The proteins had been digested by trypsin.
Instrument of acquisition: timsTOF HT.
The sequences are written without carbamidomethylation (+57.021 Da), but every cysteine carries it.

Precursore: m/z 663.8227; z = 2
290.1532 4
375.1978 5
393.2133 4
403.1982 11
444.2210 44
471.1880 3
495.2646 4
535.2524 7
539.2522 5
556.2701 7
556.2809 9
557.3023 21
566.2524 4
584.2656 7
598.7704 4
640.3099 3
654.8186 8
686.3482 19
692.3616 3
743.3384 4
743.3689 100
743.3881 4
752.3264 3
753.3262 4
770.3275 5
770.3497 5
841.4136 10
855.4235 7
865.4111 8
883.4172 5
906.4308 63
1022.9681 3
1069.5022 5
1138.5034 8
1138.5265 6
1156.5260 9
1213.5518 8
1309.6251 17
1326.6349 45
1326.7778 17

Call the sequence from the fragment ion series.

The neutral mass is 1325.631 Da for the 2+ precursor at m/z 663.8227.

For the y series, read from the C-terminus and start from water plus a proton (19.018):
y? 444.2210: +425.2032 = an open gap
y? 557.3023: +113.0813 = L/I
y? 686.3482: +129.0459 = E
y? 743.3689: +57.0207 = G
y? 906.4308: +163.0619 = Y
y? 1069.5022: +163.0714 = Y
y? 1156.5260: +87.0238 = S
y? 1213.5518: +57.0258 = G
End of the y ladder to MH+: 113.09 = L/I

From the N-terminus, the b series, with one proton (1.007) as its origin:
b? 584.2656: +583.2583 = an open gap
b? 770.3275: +186.0619 = possibly W, or A + D, or E + G (order not shown)
b? 883.4172: +113.0897 = L/I
Last b -> MH+ - H2O (whole peptide): 425.21 = an open gap

From these steps alone: LGSYYGEL<425.2032>. L = Leu or Ile.

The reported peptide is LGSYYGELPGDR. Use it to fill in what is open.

- PGDR: calculated 425.202, observed 425.2032
Peptide mass: 1325.625 Da (calculated).

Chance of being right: 99%
Peak identities:
403.1982,b4-H2O
444.2210,y4
471.1880,int. GSYY
535.2524,y9++
556.2809,a5
557.3023,y5
566.2524,b5-H2O
584.2656,b5
598.7704,y11-NH3++
654.8186,p-H2O++
686.3482,y6
743.3689,y7
752.3264,b7-H2O
770.3275,b7
855.4235,a8
865.4111,b8-H2O
883.4172,b8
906.4308,y8
1069.5022,y9
1138.5265,y10-H2O
1156.5260,y10
1213.5518,y11
1326.6349,p